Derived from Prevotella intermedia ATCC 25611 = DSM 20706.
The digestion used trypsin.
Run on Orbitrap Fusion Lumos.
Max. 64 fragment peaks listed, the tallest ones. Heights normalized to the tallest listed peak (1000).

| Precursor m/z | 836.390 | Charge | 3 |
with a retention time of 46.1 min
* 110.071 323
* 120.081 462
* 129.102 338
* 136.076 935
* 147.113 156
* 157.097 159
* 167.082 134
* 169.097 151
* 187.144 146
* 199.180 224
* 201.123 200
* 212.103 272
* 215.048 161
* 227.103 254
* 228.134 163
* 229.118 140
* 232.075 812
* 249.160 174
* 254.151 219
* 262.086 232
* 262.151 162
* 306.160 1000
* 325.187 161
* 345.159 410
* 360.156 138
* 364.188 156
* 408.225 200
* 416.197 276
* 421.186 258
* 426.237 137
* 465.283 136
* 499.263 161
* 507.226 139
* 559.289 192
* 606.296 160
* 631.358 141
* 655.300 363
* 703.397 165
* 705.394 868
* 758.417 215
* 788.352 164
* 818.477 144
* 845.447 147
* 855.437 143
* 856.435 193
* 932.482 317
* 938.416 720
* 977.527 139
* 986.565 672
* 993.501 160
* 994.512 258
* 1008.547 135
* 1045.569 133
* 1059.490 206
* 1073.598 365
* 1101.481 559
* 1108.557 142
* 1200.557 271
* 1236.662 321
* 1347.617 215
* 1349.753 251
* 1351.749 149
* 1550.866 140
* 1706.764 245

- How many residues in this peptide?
  The peptide has 22 residues.

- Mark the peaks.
  306.160 is y2 +MR, 421.186 is y3 +N(deam), 655.300 is y5 +PH, 938.416 is y8 +PGE, 1101.481 is y9 +Y, 1200.557 is y10 +V, 1347.617 is y11 +F, 1706.764 is y14 +PDF, 232.075 is b2 +AC(cam), 345.159 is b3 +I, 416.197 is b4 +A, 228.134 is internal AVG, 360.156 is internal PDF, 507.226 is internal PDFF, 606.296 is internal PDFFV, 110.071 is imm. H, 120.081 is imm. F, 136.076 is imm. Y

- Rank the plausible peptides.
  AC(cam)IAVGTQPDFFVYPGEPHN(deam)MR [confident, 99%]

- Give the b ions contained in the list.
  b2, b3 and b4.

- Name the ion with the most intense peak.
  m/z 306.160 is identified as y2, representing the last 2 residues (MR), charge 1+.

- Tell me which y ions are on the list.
  y2, y3, y5, y8, y9, y10, y11 and y14.

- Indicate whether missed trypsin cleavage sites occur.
  Zero missed sites.